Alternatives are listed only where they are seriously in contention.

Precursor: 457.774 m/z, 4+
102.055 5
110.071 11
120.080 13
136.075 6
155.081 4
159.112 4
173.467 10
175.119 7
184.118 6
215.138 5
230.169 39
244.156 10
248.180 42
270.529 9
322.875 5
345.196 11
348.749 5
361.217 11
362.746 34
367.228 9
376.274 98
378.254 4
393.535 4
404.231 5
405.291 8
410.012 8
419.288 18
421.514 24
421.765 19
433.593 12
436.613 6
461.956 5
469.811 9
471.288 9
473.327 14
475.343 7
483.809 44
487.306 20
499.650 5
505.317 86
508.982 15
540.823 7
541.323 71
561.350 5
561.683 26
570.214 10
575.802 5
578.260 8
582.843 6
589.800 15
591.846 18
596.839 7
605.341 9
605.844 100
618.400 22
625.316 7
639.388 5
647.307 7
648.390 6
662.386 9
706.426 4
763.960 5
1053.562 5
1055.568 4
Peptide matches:
- (tmt)-HK(tmt)IEDELEK(tmt) (99%)
Modified residues: a TMT 6/10/11-plex tag on the N-terminus, a TMT 6/10/11-plex tag on K2 and a TMT 6/10/11-plex tag on K9; Molecular formula: C73[13C]12H141N16[15N]3O24; Monoisotopic mass: 1827.0710 Da; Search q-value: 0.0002; Residues the ladder does not order: none
Ions assigned:
- 102.055: E immonium
- 110.071: H immonium
- 184.118: b1(2+)
- 230.169: whole tag
- 244.156: y2-18(2+)
- 322.875: b4(3+)
- 361.217: b5(3+)
- 362.746: b2(2+)
- 367.228: b1
- 376.274: y1
- 404.231: b6(3+)
- 419.288: b3(2+)
- 483.809: b4(2+)
- 487.306: y2-18
- 505.317: y2
- 541.323: b5(2+)
- 596.839: b6-18(2+)
- 605.844: b6(2+)
- 618.400: y3
- 662.386: b7(2+)

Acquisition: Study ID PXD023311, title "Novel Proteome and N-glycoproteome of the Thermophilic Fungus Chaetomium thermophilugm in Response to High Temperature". The sample was sourced from Thermochaetoides thermophila. Recorded for this sample: strain: CGMCC 3.17990; material: mycelium; medium: CCM medium; time: 3 days growth; temperature: 30, 50 and 55 °C mixed in one TMT set; fraction: 14. Protease for the digest: trypsin. The fragmentation method was HCD, and the measurements were made on Q Exactive Plus.